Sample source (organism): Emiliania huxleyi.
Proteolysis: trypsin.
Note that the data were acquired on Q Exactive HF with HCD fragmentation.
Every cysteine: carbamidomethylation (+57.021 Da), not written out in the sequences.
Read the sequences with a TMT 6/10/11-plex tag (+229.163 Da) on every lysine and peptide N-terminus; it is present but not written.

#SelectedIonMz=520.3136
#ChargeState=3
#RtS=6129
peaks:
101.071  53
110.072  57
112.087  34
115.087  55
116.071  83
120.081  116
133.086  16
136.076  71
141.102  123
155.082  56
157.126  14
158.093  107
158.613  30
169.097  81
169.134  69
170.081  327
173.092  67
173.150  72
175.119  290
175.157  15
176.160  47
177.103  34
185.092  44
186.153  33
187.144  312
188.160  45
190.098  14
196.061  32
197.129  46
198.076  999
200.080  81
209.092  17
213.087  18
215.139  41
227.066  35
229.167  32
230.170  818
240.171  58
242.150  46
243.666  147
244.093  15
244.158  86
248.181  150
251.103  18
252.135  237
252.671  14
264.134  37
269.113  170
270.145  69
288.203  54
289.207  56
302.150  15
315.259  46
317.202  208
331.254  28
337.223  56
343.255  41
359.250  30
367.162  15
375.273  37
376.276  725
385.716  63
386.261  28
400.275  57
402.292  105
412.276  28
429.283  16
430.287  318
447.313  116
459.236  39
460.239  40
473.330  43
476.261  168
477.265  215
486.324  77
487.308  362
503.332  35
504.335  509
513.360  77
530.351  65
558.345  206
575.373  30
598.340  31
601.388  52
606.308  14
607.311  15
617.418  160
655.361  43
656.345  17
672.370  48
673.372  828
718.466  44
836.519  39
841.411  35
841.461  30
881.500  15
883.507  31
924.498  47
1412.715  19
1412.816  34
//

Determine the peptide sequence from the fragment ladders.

Neutral mass 1557.919 Da (precursor m/z 520.3136, 3+).

Take water plus a proton (19.018) as the start and read the y series from the C-terminus:
y1 376.276: +357.258 = K(+229.16)
y2 504.335: +128.059 = Q
y3 617.418: +113.083 = L/I
y4 718.466: +101.048 = T
Spacing between the final y ion and MH+: 840.46 = a gap, not read here

b series, N-terminal end first, starting from the mass of a proton (1.007):
b1 317.202: +316.195 = S with the terminal +229.16
b2 430.287: +113.085 = L/I
b3 558.345: +128.058 = Q
b4 673.372: +115.027 = D
b6 841.461: +168.089 = a mass that would fit A + P

Combined: SLQD<168.089>TLQK. These steps give only the mass of each gap. I and L are not distinguished.

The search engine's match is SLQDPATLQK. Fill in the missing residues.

- PA: calculated 168.090, observed 168.089
Total: 1557.913 Da calculated, 1557.919 Da from the precursor.

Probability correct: 99%
Assignments: immonium Q 101.07 | intact tag 230.17 | y2-NH3++ 244.16 | int PAT-H2O 252.14 | y2++ 252.67 | int PAT 270.15 | a1 289.21 | b1 317.20 | y1-NH3 359.25 | y1 376.28 | a2 402.29 | b2-H2O 412.28 | b2 430.29 | y2-H2O 486.32 | y2-NH3 487.31 | y2 504.34 | a3 530.35 | b3 558.35 | y3 617.42 | b4-H2O 655.36 | b4-NH3 656.35 | b4 673.37 | y4 718.47 | b6 841.46 | b7-H2O 924.50